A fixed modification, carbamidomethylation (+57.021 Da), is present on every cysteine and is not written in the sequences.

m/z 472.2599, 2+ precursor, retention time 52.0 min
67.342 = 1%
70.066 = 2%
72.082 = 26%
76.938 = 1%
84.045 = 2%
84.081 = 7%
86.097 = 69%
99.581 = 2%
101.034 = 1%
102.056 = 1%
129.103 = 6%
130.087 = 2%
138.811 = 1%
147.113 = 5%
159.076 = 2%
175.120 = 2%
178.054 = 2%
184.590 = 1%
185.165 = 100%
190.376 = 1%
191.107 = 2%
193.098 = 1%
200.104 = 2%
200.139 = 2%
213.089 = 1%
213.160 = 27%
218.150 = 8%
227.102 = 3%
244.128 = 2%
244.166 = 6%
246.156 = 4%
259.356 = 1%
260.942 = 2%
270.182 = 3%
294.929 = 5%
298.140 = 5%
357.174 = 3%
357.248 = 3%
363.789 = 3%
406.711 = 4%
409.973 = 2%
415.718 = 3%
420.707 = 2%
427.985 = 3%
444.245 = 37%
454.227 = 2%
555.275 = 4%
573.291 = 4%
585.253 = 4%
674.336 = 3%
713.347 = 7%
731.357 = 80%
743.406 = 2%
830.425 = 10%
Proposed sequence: LVGTEPEAK, probability 0.99
Mass error: +3.2 ppm
Bond coverage: 7 of 8
Taxon: Saccharomyces cerevisiae
Annotation:
P immonium: 70.066
V immonium: 72.082
E-H2O immonium: 84.045
K-NH3 immonium: 84.081
L/I immonium: 86.097
E immonium: 102.056
y1-H2O: 129.103
y1-NH3: 130.087
y1: 147.113
internal GT: 159.076
a2: 185.165
y2-H2O: 200.139
b2: 213.160
y2: 218.150
internal EP: 227.102
b3: 270.182
internal PEA: 298.140
y7-H2O++: 357.174
y8-H2O++: 406.711
y8++: 415.718
y4: 444.245
y5-H2O: 555.275
y5: 573.291
y6: 674.336
y7-H2O: 713.347
y7: 731.357
y8: 830.425

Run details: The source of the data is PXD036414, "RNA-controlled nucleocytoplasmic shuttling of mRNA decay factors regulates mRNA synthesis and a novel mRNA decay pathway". The analysed material came from Saccharomyces cerevisiae. Experimental condition: treatment: anti-FLAG pull-down (bait Xrn1-FLAG); extract: SDS-PAGE in-gel tryptic digest. Proteins were proteolysed with trypsin. The mass spectrometer used was Q Exactive, with HCD as the fragmentation method.